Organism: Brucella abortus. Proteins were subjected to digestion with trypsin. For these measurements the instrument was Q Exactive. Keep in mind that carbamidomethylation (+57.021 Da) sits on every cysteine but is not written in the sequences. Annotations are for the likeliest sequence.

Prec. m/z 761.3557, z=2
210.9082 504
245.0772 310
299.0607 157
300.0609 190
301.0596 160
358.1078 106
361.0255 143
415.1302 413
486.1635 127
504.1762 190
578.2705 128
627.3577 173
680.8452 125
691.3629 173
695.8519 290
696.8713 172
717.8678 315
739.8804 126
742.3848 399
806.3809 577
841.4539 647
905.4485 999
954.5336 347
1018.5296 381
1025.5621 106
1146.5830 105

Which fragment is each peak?
| m/z | ion |
|---|---|
| 245.08 | b2 |
| 358.11 | b3-H2O |
| 415.13 | b4-H2O |
| 486.16 | b5-H2O |
| 504.18 | b5 |
| 578.27 | y4 |
| 627.36 | y5-CH4SO |
| 691.36 | y5 |
| 742.38 | y6-CH4SO |
| 806.38 | y6 |
| 841.45 | y7-CH4SO |
| 905.45 | y7 |
| 954.53 | y8-CH4SO |
| 1018.53 | y8 |
| 1146.58 | y10 |

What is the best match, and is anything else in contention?
EDMGAIVDIQM(+15.99)QR, 99%

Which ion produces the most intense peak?
The ion y7 accounts for m/z 905.4485: the last 7 residues (VDIQMQR), charge 1+.

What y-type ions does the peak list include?
y4, y5, y6, y7, y8 and y10.

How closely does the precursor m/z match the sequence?
Compared with the calculated m/z (761.3554), the error amounts to +0.4 ppm.